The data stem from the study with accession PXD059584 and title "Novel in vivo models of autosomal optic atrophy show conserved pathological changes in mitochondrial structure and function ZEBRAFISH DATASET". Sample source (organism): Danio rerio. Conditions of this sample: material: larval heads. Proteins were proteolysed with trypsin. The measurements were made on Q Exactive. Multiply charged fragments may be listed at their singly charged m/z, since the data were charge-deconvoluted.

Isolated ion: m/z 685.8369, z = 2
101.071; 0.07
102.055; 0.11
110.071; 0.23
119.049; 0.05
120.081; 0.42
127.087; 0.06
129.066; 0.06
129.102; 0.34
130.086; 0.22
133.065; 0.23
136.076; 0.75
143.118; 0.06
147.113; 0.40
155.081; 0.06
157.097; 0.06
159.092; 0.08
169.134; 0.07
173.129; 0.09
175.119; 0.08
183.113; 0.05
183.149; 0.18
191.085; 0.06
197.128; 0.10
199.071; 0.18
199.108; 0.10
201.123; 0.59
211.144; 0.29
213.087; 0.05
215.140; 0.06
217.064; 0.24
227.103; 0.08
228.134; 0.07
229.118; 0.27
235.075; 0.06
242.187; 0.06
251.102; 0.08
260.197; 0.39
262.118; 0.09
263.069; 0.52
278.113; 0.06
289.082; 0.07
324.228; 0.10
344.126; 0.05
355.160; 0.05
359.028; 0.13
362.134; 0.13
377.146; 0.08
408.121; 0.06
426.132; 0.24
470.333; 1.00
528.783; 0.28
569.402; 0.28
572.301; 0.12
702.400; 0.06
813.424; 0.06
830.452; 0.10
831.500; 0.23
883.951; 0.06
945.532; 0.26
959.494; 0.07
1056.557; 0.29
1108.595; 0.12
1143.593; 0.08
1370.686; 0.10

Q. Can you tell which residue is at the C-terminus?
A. The residue is lysine (K).

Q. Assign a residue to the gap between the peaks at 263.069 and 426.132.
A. Taking the difference yields 163.063, in agreement with tyrosine (Y), residue mass 163.063.

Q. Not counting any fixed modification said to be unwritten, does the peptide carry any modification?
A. Yes: oxidation on M1.

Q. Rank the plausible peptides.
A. M[Oxidation]DYNFDVPIIK (99%)

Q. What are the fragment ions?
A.
| m/z | ion |
|---|---|
| 120.081 | immonium F |
| 129.102 | y(1)-H2O |
| 130.086 | y(1)-NH3 |
| 136.076 | immonium Y |
| 147.113 | y(1) |
| 169.134 | internal VP-CO |
| 183.149 | internal PI-CO |
| 197.128 | internal VP |
| 199.071 | b(2)-CH4SO |
| 211.144 | internal PI |
| 235.075 | a(2) |
| 242.187 | y(2)-H2O |
| 260.197 | y(2) |
| 262.118 | internal NF |
| 263.069 | b(2) |
| 278.113 | internal YN |
| 324.228 | internal PII |
| 362.134 | b(3)-CH4SO |
| 377.146 | internal NFD |
| 408.121 | b(3)-H2O |
| 426.132 | b(3) |
| 470.333 | y(4) |
| 569.402 | y(5) |
| 831.500 | y(7) |
| 945.532 | y(8) |
| 1108.595 | y(9) |